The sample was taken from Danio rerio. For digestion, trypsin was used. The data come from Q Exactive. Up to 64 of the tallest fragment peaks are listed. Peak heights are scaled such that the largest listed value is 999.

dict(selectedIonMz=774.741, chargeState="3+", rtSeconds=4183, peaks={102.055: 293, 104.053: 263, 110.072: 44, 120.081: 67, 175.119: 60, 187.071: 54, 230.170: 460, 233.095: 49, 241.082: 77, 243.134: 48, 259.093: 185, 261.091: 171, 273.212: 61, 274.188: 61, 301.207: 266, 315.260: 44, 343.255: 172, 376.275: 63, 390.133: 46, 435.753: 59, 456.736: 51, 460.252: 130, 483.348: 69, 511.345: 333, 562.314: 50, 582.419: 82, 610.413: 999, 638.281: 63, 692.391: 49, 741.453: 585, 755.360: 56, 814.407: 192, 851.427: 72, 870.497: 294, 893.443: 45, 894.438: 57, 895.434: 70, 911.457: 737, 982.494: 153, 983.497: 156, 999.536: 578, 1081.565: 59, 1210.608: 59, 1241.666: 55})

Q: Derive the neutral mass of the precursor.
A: Multiplying (m/z − 1.00728) by 3 gives a neutral mass of 2321.201 Da.

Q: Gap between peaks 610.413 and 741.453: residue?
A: The match is methionine (M): gap 131.040, residue mass 131.040.

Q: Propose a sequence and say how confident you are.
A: [+229.1629]-APLVMEEIEVAPPQEGEVR, high, 99%

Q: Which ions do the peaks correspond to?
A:
* 102.06 = imm. E
* 104.05 = imm. M
* 175.12 = y(1)
* 187.07 = internal-EG
* 230.17 = whole tag
* 233.10 = internal-ME-CO
* 241.08 = internal-EE-H2O
* 243.13 = internal-EI
* 259.09 = internal-EE
* 261.09 = internal-ME
* 273.21 = a(1)
* 274.19 = y(2)
* 301.21 = b(1)
* 390.13 = internal-MEE
* 460.25 = y(4)
* 483.35 = a(3)
* 511.35 = b(3)
* 582.42 = a(4)
* 610.41 = b(4)
* 638.28 = internal-PPQEGE
* 741.45 = b(5)
* 814.41 = y(7)
* 870.50 = b(6)
* 893.44 = y(8)-H2O
* 894.44 = y(8)-NH3
* 911.46 = y(8)
* 982.49 = y(9)
* 983.50 = y(9) isotope
* 999.54 = b(7)
* 1081.57 = y(10)
* 1210.61 = y(11)
* 1241.67 = b(9)

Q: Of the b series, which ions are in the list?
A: b1, b3, b4, b5, b6, b7 and b9.